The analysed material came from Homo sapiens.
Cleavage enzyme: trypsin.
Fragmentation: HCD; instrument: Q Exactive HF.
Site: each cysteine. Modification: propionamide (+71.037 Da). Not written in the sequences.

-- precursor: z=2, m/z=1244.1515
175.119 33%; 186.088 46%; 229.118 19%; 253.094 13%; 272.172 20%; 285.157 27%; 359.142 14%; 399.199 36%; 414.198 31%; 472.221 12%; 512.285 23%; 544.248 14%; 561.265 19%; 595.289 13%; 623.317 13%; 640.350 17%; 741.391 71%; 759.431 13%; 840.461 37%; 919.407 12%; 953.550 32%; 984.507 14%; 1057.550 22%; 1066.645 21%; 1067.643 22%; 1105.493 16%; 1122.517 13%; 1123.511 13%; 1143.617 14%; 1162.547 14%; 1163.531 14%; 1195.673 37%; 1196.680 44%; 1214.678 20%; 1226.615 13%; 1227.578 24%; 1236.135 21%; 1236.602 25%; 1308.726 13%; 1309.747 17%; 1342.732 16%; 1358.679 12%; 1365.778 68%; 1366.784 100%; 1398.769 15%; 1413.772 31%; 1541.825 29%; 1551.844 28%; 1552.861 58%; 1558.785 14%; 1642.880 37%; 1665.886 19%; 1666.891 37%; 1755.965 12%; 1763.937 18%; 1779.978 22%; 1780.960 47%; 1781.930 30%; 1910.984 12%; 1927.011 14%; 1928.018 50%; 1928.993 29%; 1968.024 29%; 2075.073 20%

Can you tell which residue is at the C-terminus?
Lysine [K].

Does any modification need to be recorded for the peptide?
No modification to report.

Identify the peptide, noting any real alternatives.
ANVEFFNNWGIELLVTQLHDK
Confidence in the match: 90%
Next best: nothing close

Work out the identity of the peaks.
b2 (186.088), b3 (285.157), y3 (399.199), b4 (414.198), y4 (512.285), b5-NH3 (544.248), b5 (561.265), y5-NH3 (623.317), y5 (640.350), y6 (741.391), y7 (840.461), b8-NH3 (919.407), y8 (953.550), y9 (1066.645), y9 isotope (1067.643), b9-NH3 (1105.493), b9 (1122.517), b9 isotope (1123.511), y10 (1195.673), y10 isotope (1196.680), y12 (1365.778), y12 isotope (1366.784), y13 (1551.844), y14 (1665.886), y14 isotope (1666.891), y16 (1927.011)

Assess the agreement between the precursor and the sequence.
Calculated m/z 1244.1370 implies an error of +11.7 ppm.

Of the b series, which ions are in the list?
b2, b3, b4, b5 and b9.